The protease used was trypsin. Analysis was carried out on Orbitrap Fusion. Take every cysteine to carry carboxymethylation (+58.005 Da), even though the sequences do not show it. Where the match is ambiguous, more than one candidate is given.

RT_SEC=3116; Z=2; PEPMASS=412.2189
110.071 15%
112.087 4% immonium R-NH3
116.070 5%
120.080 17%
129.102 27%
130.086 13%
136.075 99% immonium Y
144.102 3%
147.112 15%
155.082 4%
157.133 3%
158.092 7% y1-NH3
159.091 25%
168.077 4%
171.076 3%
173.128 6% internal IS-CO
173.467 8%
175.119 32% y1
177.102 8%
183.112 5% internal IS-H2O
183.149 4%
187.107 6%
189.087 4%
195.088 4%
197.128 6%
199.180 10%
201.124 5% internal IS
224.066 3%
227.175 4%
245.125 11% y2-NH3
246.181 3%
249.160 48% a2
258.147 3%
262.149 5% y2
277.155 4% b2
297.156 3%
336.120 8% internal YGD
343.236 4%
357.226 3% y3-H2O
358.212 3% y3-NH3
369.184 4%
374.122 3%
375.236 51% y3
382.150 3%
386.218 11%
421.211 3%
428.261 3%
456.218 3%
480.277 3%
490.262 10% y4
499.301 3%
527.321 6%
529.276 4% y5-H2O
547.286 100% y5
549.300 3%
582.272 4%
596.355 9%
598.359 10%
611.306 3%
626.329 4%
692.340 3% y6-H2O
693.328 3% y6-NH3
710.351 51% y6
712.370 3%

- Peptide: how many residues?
  A total of 7 residues.

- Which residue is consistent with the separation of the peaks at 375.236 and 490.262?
  Subtraction gives 115.026, which matches the residue mass of aspartate (D) (115.027).

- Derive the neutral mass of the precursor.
  Mass (neutral) 822.423 Da, computed as (m/z − 1.00728) × 2.

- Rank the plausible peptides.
  LYGDISR
P(correct): 99%

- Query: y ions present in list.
  y1, y2, y3, y4, y5 and y6.

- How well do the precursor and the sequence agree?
  That is an error of -0.4 ppm, since the calculated m/z is 412.2191.